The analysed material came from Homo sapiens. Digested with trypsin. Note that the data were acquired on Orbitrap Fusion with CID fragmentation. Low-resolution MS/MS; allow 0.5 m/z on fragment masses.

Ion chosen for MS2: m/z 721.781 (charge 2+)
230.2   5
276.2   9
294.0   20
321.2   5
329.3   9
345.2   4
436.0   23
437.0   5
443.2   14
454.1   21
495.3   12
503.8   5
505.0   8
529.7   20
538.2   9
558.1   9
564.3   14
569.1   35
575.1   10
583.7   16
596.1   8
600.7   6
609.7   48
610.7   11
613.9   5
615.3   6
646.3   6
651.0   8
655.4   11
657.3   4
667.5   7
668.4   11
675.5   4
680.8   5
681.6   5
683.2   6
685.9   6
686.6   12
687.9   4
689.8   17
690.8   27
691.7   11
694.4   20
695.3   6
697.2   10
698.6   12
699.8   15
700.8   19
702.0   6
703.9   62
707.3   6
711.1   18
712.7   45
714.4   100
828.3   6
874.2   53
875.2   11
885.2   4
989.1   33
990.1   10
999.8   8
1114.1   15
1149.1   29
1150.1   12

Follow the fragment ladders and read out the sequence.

The precursor at m/z 721.781, charge 2+, has a neutral mass of 1441.547 Da.

y ladder as read from the C-terminus, with water plus a proton (19.018) as the base:
y2 294.0: +275.0 = possibly C(+57.02) + D, or F + Q, or M(+15.99) + Q
y3 454.1: +160.1 = C(+57.02)
y4 569.1: +115.0 = D
y6 828.3: +259.2 = possibly C(+57.02) + V, or M + Q
y7 885.2: +56.9 = G
y9 1114.1: +228.9 = possibly D + N, or Q + T
From the final y ion to the full peptide (MH+): 328.5 = V with the terminal +229.16

Starting from a proton (1.007), the b series reads from the N-terminus:
b1 329.3: +328.3 = V with the terminal +229.16
b2 443.2: +113.9 = N
b3 558.1: +114.9 = D
b4 615.3: +57.2 = G
b5 714.4: +99.1 = V
b6 874.2: +159.8 = C(+57.02)
b7 989.1: +114.9 = D
How far from the last b ion to MH+ minus water? 435.4 = a stretch of undetermined residues

From these steps alone: [+229.1629]-VNDGVC[+57.0215]DC[+57.0215][275.0].

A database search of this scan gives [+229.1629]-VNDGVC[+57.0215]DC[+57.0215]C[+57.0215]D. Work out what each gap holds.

275.0: C[+57.0215]D, 275.058 by calculation
Calculated mass 1441.547 Da; observed 1441.547 Da.

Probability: 0.99
Peak labels: b5+ at 714.4; b6+ at 874.2; precursor-H2O++ at 712.7; y4+ at 569.1; b7+ at 989.1; y3-H2O+ at 436.0; y3+ at 454.1; y2+ at 294.0; y5-H2O+ at 711.1; y9+ at 1114.1; b2+ at 443.2; b6+ isotope at 875.2; b5-NH3+ at 697.2; b7+ isotope at 990.1; b1+ at 329.3; b3+ at 558.1; y6+ at 828.3; b4+ at 615.3; y3-H2O+ isotope at 437.0; y7+ at 885.2